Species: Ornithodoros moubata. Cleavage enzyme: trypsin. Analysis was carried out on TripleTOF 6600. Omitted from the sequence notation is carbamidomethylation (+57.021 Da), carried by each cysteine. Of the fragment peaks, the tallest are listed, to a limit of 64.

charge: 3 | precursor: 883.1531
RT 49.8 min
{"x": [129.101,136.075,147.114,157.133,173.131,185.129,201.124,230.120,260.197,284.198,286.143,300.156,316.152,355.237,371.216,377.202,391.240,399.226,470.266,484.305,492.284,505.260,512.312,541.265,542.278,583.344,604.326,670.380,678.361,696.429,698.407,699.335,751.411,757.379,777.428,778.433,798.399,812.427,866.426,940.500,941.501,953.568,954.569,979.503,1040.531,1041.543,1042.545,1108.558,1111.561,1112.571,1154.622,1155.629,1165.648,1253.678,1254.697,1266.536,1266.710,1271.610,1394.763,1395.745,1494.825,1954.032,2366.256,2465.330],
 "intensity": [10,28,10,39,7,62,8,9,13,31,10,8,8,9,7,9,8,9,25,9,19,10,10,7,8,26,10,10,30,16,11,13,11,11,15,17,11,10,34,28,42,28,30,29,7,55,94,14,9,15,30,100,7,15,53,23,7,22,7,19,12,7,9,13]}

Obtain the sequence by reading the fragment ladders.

The precursor ion (m/z 883.1531, charge 3+) has a neutral mass of 2646.437 Da.

The y series goes from the C-terminus, and its starting value is water plus a proton (19.018):
y1 147.114: +128.096 = K
y2 260.197: +113.083 = L/I
y3 391.240: +131.043 = M
y4 492.284: +101.044 = T
y5 678.361: +186.077 = W
y6 777.428: +99.067 = V
y7 940.500: +163.072 = Y
y8 1041.543: +101.043 = T
y9 1154.622: +113.079 = L/I
y10 1253.678: +99.056 = V
MH+ minus the last y ion: 1393.77 = a stretch that the mass alone does not identify

The b ions, taken from the N-terminus, build up from a proton (1.007):
b2 185.129: +184.122 = a gap that may be A + L/I (this step gives no order)
b3 284.198: +99.069 = V
b4 355.237: +71.039 = A
b5 470.266: +115.029 = D
b6 583.344: +113.078 = L/I
b7 696.429: +113.085 = L/I
b9 953.568: +257.139 = a gap that may be E + K, or R + T (this step gives no order)
b11 1165.648: +212.080 = a gap that may be D + P (this step gives no order)
b12 1266.710: +101.062 = T
b13 1394.763: +128.053 = Q

Combined: [gap 184.122]VADLL[gap 257.139][gap 212.080]TQVLTYVWTMLK. These steps give only the mass of each gap. Any L could be I.

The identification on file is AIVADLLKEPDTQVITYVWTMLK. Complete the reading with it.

184.122 Da is AI, whose residues add up to 184.121.
257.139 Da is KE, whose residues add up to 257.138.
212.080 Da is PD, whose residues add up to 212.080.
Total: 2646.434 Da calculated, 2646.437 Da from the precursor.

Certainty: 0.99
Peak annotations:
y(1)-H2O 129.101
imm(Y) 136.075
y(1) 147.114
a(2) 157.133
b(2) 185.129
y(2) 260.197
b(3) 284.198
internal VAD 286.143
internal ADL 300.156
b(4) 355.237
y(3) 391.240
internal IVAD 399.226
b(5) 470.266
y(4) 492.284
internal PDTQV 541.265
b(6) 583.344
y(5) 678.361
b(7) 696.429
y(6) 777.428
y(7) 940.500
b(9) 953.568
b(9) 13C 954.569
y(8) 1041.543
y(9) 1154.622
b(11) 1165.648
y(10) 1253.678
b(12) 1266.710
b(13) 1394.763